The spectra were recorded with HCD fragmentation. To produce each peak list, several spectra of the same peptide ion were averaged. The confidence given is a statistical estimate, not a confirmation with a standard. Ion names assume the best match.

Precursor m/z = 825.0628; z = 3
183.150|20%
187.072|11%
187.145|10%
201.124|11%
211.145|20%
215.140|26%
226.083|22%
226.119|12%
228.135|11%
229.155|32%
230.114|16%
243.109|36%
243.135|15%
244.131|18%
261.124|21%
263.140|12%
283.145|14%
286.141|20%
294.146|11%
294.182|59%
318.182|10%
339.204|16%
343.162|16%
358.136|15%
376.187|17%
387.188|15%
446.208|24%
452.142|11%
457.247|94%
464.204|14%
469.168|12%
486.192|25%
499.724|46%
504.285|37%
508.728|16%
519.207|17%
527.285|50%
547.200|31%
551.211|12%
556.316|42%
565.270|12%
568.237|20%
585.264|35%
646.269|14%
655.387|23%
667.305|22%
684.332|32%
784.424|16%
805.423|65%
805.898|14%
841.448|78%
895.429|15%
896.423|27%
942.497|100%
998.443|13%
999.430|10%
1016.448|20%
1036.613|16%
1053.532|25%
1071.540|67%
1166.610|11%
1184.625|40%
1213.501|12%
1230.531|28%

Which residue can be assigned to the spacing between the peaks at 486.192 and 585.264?
The difference is 99.072, which corresponds to valine (V), residue mass 99.068.

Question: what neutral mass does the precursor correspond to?
(m/z − 1.00728) × 3 = 2472.167 Da.

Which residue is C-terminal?
K (lysine).

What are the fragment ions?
{"294.18": "y2+", "457.25": "y3+", "556.32": "y4+", "655.39": "y5+", "784.42": "y6+", "841.45": "y7+", "942.50": "y8+", "1071.54": "y9+", "1184.63": "y10+", "895.43": "y16++", "243.11": "b2+", "358.14": "b3+", "486.19": "b5+", "585.26": "b6+", "684.33": "b7+", "1053.53": "y9-H2O+", "1166.61": "y10-H2O+", "226.08": "b2-NH3+", "469.17": "b5-NH3+", "568.24": "b6-NH3+", "667.31": "b7-NH3+", "187.07": "int(GE)", "215.14": "int(IE-CO)", "228.14": "int(GAV)", "243.14": "int(IE)", "263.14": "int(VY)", "286.14": "int(GEV)", "343.16": "int(DGAV)", "387.19": "int(TGEV)", "446.21": "int(C(+57.02)TAL)"}

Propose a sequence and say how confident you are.
NQDGAVVGC(+57.02)TALCIETGEVVYFK, secure

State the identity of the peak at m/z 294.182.
m/z 294.182 corresponds to y2+, i.e. the last 2 residues (FK), charge 1+.

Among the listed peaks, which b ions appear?
b2, b3, b5, b6 and b7.

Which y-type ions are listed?
y2, y3, y4, y5, y6, y7, y8, y9, y10 and y16.

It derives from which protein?
Succinate dehydrogenase flavoprotein subunit (sdhA, P0AC41), residues 172 to 194.